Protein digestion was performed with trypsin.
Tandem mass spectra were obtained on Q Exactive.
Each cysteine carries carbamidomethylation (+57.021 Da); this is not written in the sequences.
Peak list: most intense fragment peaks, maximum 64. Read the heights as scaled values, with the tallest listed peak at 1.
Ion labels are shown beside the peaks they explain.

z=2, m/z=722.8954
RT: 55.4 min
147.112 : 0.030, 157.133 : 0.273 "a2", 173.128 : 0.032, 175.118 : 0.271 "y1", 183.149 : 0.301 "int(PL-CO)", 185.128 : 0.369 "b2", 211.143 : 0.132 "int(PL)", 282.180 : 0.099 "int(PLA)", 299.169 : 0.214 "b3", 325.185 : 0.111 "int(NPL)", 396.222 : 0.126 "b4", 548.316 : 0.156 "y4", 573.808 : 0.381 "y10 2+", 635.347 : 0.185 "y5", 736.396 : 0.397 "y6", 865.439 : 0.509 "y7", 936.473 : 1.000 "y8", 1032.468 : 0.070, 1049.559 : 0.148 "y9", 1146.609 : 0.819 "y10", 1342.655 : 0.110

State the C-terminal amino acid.
Arginine, written R.

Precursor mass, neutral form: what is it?
1443.776 Da, the result of (m/z minus 1.00728) times 2.

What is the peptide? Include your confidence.
LANPLAETSPYLR (99%)

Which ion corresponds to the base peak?
m/z 936.473, ion y8, the last 8 residues (AETSPYLR), charge 1+.